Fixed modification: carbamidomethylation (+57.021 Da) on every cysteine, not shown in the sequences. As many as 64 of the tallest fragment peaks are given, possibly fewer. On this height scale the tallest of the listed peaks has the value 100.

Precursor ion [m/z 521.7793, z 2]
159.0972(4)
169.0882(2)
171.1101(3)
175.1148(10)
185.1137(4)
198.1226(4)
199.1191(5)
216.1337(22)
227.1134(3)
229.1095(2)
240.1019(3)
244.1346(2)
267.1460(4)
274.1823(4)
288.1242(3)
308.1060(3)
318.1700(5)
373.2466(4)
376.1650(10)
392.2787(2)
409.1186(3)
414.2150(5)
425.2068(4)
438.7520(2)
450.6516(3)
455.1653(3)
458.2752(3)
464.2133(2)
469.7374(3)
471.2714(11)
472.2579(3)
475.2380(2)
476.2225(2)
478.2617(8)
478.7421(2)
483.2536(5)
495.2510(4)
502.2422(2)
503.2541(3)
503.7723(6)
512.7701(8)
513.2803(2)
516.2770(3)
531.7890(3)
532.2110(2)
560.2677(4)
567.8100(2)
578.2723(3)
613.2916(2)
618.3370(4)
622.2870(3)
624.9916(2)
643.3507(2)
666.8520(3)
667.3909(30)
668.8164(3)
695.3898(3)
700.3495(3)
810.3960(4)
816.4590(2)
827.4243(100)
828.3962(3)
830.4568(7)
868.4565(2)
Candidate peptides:
1) SKCFFVVR (95%)
Modified residues: only the fixed ones | Molecular formula: C48H75N13O11S | Calculated mass: 1041.5430 Da | Precursor error: +1.0 ppm | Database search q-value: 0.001 | Protein match: HTH La-type RNA-binding domain-containing protein (TGME49_268950, S8G965) | Precursor neutral mass: 1041.544 Da | Order taken from the database: F4-R8
Fragment ions: {"198.12": "b2-H2O", "216.13": "b2", "308.11": "int(CF)", "376.17": "b3", "414.22": "y6++", "478.26": "y7++", "512.77": "prec-H2O++", "667.39": "y5", "810.40": "y6-NH3", "827.42": "y6"}

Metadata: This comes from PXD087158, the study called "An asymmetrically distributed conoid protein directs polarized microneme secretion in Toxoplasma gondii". The sample is from Toxoplasma gondii ME49. Proximity-labelling proteomics in Toxoplasma gondii to map protein neighbourhoods of the inner conoid. CF5-TurboID samples were compared with cytosolic TurboID controls, and N- and C-terminal ICAT TurboID fusions were compared with matching controls, with two to three biological replicates each. Sample details: extract: streptavidin enrichment of biotinylated proteins, in-gel tryptic digest. Digestion was done with trypsin.